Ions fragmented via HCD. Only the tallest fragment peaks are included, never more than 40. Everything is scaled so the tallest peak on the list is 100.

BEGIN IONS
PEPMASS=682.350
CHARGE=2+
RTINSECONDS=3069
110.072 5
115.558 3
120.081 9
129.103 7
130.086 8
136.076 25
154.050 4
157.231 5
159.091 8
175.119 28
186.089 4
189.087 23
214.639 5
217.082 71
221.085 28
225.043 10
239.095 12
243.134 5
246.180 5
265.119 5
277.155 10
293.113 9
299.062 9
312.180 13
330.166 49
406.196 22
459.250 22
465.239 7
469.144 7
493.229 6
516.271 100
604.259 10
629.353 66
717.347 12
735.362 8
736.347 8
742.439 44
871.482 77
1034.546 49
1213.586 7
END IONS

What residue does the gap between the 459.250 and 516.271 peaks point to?
The gap comes to 57.021. The residue that fits is glycine (G), residue mass 57.021.

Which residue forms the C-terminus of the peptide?
Arginine (R)

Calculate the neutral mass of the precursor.
1362.685 Da [(m/z − 1.00728) × 2].

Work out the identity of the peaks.
y1 = 175.12; y2 = 312.18; y3 = 459.25; y4 = 516.27; y5 = 629.35; y6 = 742.44; y7 = 871.48; y8 = 1034.55; b2 = 217.08; b3 = 330.17; b4 = 493.23; b6 = 735.36; b5-H2O = 604.26; b6-H2O = 717.35; a2 = 189.09; a4 = 465.24; int. EL = 243.13; int. YE-CO = 265.12; int. LY = 277.16; int. YE = 293.11; int. ELY = 406.20; imm. H = 110.07; imm. F = 120.08; imm. Y = 136.08

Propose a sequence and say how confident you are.
SELYELIGFHR [90%]

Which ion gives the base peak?
Peak m/z 516.271 -> y4: the last 4 residues (GFHR), charge 1+.

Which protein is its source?
Trafficking protein particle complex subunit 9 (TRAPPC9, Q96Q05), residues 392 to 402.